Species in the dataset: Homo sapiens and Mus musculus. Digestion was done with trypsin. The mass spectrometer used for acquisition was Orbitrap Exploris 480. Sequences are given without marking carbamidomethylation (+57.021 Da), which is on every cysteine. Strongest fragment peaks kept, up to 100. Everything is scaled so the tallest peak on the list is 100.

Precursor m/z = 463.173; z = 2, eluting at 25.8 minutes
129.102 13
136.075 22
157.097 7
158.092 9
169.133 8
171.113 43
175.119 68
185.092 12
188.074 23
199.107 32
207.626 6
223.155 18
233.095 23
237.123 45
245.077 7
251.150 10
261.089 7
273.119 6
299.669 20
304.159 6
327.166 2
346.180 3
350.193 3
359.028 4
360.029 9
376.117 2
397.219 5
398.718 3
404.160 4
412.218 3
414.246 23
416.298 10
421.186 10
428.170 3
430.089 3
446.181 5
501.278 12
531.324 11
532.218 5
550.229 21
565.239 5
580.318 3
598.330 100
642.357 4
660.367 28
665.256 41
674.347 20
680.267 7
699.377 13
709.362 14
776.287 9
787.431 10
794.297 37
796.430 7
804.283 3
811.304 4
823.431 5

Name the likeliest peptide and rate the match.
MEDEMDR
Conf.: very strong
Alternative assignments: none

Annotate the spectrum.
[(158.092, "y(1)-NH3"), (175.119, "y(1)"), (233.095, "a(2)"), (261.089, "b(2)"), (273.119, "y(2)-NH3"), (376.117, "b(3)"), (404.160, "y(3)-NH3"), (421.186, "y(3)"), (532.218, "y(4)-H2O"), (550.229, "y(4)"), (665.256, "y(5)"), (776.287, "y(6)-H2O"), (794.297, "y(6)")]
Another precursor seems to contribute: TYEDLKR, charge 2, m/z 462.74; its peaks: y(3) 416.298, y(4) 531.324, y(5) 660.367, y(6) 823.431